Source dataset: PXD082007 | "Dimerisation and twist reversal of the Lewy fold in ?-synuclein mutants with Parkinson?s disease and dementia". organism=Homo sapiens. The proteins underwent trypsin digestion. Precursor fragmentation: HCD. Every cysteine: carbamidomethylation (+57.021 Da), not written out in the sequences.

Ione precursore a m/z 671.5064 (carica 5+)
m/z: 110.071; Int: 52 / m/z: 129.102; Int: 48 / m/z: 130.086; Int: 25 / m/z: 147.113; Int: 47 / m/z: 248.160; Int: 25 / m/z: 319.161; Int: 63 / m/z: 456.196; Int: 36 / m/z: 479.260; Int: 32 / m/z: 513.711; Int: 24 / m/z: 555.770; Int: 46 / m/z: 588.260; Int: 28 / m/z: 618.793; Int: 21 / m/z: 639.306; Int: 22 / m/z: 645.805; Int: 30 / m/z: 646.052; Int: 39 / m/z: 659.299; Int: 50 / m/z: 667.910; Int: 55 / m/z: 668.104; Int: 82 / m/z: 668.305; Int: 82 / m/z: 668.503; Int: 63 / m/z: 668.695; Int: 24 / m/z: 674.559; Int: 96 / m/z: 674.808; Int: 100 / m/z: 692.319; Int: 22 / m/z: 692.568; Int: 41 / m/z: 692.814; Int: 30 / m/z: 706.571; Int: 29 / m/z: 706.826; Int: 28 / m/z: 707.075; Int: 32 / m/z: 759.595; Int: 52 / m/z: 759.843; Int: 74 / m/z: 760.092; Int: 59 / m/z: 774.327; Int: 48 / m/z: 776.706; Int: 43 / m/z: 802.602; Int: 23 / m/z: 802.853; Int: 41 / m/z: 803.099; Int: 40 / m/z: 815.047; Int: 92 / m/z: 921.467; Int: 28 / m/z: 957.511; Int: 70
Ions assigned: 147.113 [y1] | 319.161 [y3] | 588.260 [y6] | 659.299 [y7] | 774.327 [y8] | 456.196 [y9^2] | 513.711 [y10^2] | 555.770 [b9^2] | 776.706 [b21^3] | 815.047 [b22^3] | 129.102 [y1-H2O] | 130.086 [y1-NH3] | 667.910 [p-H2O^5] | 668.104 [p-NH3^5] | 110.071 [imm. H] | 668.305 [p-NH3^5+i] | 668.503 [p-NH3^5+2i]
Top hit: RYTMSRSLDGAEFSRPASVSEN(deam)HDAGPDGDK [80%]; alternatively something unlisted [20%]